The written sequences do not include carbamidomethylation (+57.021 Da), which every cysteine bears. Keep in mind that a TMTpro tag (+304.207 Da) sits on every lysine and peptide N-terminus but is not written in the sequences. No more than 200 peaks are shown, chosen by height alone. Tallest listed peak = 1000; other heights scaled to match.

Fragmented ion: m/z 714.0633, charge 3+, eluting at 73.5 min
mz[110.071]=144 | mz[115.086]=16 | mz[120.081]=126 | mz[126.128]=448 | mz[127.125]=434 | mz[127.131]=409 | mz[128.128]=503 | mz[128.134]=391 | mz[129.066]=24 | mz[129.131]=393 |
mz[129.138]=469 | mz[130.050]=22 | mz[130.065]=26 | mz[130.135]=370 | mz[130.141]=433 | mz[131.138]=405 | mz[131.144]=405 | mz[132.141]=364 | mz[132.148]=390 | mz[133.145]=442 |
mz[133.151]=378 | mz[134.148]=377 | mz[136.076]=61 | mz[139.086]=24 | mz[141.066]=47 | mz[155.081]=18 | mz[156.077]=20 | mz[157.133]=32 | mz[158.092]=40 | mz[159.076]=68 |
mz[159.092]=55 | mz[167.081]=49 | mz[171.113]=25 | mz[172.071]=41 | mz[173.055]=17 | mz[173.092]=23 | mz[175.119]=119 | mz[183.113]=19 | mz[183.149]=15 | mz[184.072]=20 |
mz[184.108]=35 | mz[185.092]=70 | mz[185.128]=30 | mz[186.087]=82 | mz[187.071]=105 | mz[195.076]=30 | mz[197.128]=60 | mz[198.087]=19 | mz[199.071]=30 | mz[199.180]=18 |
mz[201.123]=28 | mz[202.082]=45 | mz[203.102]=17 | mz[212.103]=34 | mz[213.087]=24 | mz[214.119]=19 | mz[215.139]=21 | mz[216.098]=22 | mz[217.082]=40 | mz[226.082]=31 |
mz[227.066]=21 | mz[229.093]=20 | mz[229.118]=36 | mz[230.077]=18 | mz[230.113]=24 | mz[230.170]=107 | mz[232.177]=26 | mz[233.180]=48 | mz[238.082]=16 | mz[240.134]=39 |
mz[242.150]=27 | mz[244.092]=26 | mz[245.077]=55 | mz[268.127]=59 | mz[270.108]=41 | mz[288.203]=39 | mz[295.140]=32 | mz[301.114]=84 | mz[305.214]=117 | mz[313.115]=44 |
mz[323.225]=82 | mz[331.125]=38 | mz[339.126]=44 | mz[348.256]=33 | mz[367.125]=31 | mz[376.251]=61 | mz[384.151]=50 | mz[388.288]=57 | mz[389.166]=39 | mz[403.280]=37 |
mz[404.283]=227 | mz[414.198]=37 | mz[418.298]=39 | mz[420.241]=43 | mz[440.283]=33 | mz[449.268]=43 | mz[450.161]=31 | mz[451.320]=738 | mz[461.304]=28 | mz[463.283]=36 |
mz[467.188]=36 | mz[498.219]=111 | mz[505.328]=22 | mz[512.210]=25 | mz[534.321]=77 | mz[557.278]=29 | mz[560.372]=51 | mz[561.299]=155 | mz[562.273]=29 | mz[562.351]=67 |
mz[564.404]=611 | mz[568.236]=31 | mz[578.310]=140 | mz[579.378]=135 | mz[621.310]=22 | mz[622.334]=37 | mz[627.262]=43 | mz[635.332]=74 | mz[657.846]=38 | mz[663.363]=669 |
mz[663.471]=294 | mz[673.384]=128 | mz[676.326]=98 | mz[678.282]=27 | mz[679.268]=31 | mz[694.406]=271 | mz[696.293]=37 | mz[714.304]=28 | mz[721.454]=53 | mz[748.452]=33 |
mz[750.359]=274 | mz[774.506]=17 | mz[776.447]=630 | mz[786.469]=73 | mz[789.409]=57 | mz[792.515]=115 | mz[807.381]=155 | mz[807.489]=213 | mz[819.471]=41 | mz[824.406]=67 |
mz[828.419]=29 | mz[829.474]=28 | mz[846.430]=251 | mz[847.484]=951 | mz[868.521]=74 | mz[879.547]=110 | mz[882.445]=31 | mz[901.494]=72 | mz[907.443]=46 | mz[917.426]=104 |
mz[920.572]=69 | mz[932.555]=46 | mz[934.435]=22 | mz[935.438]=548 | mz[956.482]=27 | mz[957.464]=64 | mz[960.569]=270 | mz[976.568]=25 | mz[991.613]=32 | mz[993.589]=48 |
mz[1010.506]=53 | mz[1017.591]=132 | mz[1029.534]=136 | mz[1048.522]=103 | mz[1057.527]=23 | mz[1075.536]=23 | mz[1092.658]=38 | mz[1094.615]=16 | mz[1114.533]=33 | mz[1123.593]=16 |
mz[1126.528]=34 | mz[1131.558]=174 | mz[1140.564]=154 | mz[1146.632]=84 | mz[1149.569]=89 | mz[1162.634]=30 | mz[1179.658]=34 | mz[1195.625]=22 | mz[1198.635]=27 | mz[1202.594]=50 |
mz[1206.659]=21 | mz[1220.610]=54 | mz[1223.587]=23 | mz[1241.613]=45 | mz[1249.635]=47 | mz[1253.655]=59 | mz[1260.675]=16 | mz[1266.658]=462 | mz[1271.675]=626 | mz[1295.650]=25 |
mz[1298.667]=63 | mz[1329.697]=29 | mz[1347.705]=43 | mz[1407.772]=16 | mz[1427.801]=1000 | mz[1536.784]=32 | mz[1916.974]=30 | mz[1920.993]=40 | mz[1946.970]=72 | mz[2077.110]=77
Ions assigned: y1 at 451.320, y2 at 579.378, y3 at 694.406, y4 at 807.489, y5 at 920.572, y6 at 991.613, y7 at 1092.658, b2 at 449.268, b3 at 578.310, b4 at 635.332, b5 at 750.359, b6 at 807.381, b7 at 935.438, b8 at 1048.522, b9 at 1149.569, b10 at 1220.610, y2-NH3 at 562.351, b7-H2O at 917.426, b9-H2O at 1131.558, b10-H2O at 1202.594, a7 at 907.443, internal-GDG at 230.077, internal-DGQ at 301.114, internal-DGQI at 414.198, tag ion at 305.214, tag reporter at 126.128, tag reporter at 127.125, tag reporter at 127.131, tag reporter at 128.128, tag reporter at 128.134, tag reporter at 129.131, tag reporter at 129.138, tag reporter at 130.135, tag reporter at 130.141, tag reporter at 131.138, tag reporter at 131.144, tag reporter at 132.141, tag reporter at 132.148, tag reporter at 133.145, tag reporter at 133.151, tag reporter at 134.148
Rank 1: GSEGDGQITAILDQK, 99%
Modified residues: only the fixed ones | Monoisotopic mass: 2139.1669 Da | Mass error: +0.6 ppm | Protein's organism: Rattus norvegicus

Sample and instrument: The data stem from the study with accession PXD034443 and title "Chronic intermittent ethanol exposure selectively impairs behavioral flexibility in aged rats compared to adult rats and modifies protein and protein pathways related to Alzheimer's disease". The sample was prepared from Rattus norvegicus. Conditions of this sample: material: hippocampus; time: young adult (8 weeks old at start); tmt mix: ethanol gavage and water gavage rats; fraction: 21. Cleaved with trypsin. The mass spectrometer was Q Exactive HF.